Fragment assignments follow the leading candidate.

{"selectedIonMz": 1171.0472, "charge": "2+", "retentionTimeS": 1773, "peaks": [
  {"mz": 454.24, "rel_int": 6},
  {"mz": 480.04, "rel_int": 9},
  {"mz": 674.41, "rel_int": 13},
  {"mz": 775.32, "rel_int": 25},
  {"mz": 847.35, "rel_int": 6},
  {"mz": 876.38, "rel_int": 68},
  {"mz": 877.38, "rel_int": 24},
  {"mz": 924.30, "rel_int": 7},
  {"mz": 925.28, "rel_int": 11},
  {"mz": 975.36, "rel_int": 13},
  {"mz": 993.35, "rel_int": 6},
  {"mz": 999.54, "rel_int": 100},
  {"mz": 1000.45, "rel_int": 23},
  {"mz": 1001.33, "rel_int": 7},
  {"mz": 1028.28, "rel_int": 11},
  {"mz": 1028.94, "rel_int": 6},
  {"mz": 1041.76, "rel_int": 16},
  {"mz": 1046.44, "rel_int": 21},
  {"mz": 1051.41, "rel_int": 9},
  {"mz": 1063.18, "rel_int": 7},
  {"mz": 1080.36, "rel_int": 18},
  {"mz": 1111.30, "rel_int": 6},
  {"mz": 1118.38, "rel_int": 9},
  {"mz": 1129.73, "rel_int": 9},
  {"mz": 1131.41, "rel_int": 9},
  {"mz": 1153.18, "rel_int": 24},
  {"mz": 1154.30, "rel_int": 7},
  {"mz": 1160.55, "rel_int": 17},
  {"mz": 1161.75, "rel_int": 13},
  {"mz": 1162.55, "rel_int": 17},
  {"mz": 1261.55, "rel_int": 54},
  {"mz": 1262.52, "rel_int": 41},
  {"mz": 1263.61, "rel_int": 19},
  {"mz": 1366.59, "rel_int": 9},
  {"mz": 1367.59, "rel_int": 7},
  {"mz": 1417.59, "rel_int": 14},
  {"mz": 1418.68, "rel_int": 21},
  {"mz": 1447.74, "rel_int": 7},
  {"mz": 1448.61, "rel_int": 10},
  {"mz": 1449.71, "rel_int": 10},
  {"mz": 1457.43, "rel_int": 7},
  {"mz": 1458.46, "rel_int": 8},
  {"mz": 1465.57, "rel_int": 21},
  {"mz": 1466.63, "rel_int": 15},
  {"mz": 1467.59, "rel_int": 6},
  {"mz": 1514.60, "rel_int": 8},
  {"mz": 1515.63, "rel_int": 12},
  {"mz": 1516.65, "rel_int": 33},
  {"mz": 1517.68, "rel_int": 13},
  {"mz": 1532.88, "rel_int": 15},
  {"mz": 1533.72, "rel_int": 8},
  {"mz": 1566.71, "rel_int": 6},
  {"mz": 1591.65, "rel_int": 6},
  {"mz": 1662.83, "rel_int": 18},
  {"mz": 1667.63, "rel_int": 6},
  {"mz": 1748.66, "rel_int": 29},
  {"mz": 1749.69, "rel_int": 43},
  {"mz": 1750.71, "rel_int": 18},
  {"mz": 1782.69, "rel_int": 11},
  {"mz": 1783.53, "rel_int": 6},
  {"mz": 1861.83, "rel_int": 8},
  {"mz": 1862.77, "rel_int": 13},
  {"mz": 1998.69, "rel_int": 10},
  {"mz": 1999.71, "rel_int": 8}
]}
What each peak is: 674.41 -> y6 | 775.32 -> y7 | 876.38 -> y8 | 975.36 -> y9 | 1046.44 -> y10 | 1160.55 -> y11 | 1261.55 -> y12 | 1417.59 -> y14 | 1748.66 -> y17 | 1861.83 -> y18 | 1041.76 -> y20²⁺ | 480.04 -> b4 | 924.30 -> b8 | 1080.36 -> b10 | 1366.59 -> b13 | 1465.57 -> b14 | 1566.71 -> b15 | 1667.63 -> b16 | 1782.69 -> b17 | 1998.69 -> b19 | 454.24 -> y4-H2O | 1514.60 -> y15-H2O | 1515.63 -> y15-NH3 | 1447.74 -> b14-H2O | 1448.61 -> b14-NH3 | 877.38 -> y8 isotope | 1161.75 -> y11 isotope | 1262.52 -> y12 isotope | 1367.59 -> b13 isotope | 1449.71 -> b14-NH3 isotope | 1466.63 -> b14 isotope | 1783.53 -> b17 isotope | 1999.71 -> b19 isotope
Suggested sequence: C[+57.0215]VGYISEDGVTNAVTTDSEPVK
Confidence in the match: very high, 99%
Alternatives: none
PTMs: carbamidomethylation on C1
Calculated monoisotopic mass: 2340.0791 Da
Intensity explained: 52%
Source protein: Phage tail protein (B2M23_11365, A0AAC9QY15)
Protein's organism: Eubacterium limosum
Stretches of unproven order: C1-V2, G3-Y4, S6-D8, G9-V10, S18-E19, P20-K22

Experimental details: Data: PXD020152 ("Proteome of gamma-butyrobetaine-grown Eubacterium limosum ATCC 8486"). Organism(s): Eubacterium limosum. Recorded for this sample: strain: ATCC 8486; genome: CP019962.1; material: cells; treatment: gamma-butyrobetaine as growth substrate; dose: 50 mM; medium: defined anaerobic low salt medium. Digestion enzyme: trypsin. Analysis was carried out on Orbitrap Fusion. Low-resolution MS/MS; allow 0.5 m/z on fragment masses.